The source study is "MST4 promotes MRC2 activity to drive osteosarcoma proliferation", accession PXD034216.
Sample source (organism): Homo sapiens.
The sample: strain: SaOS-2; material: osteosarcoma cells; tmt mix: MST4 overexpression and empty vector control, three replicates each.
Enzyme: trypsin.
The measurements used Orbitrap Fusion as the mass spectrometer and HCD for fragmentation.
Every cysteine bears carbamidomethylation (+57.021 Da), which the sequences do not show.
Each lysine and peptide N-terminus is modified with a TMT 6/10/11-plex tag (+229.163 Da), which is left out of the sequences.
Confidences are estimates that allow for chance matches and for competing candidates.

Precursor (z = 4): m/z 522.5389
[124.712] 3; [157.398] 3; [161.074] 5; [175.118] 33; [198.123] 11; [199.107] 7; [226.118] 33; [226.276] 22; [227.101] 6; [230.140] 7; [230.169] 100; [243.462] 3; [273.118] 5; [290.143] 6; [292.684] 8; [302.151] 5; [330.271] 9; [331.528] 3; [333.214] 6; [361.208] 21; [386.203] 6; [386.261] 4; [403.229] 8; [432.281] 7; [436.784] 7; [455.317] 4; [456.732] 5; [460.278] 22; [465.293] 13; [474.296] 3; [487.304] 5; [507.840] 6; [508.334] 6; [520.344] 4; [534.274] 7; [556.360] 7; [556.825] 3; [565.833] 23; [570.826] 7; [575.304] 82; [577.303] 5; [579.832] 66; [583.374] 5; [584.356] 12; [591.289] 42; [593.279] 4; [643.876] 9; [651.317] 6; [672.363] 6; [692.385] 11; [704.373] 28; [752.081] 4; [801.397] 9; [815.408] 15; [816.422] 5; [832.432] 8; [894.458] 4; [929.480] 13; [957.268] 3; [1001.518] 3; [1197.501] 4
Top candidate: MVDPEKPQLGMIDR
Estimated probability: 0.99
PTMs: only the fixed ones | Theoretical neutral mass: 2086.1321 Da | Bonds covered: 13 of 13 | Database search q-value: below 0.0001 | Source protein: Poly [ADP-ribose] polymerase 1 (PARP1, P09874) | Location: 143-156 | Protein's organism: Homo sapiens | Residues the ladder does not order: none
What each peak is: 175.118 -> y1, 198.123 -> int PQ-CO, 199.107 -> int PE-CO, 226.118 -> int PQ, 227.101 -> int PE, 230.169 -> whole tag, 273.118 -> y2-NH3, 290.143 -> y2, 302.151 -> int LGM, 333.214 -> a1, 361.208 -> b1, 386.203 -> y3-NH3, 403.229 -> y3, 432.281 -> a2, 455.317 -> int KP, 456.732 -> y8-NH3++, 460.278 -> b2, 487.304 -> int EK, 534.274 -> y4, 570.826 -> b6-H2O++, 575.304 -> b3, 579.832 -> b6++, 583.374 -> int KPQ, 584.356 -> int PEK, 591.289 -> y5, 643.876 -> y9++, 672.363 -> b4, 692.385 -> b8++, 704.373 -> y6, 801.397 -> b5, 815.408 -> y7-NH3, 832.432 -> y7, 929.480 -> y8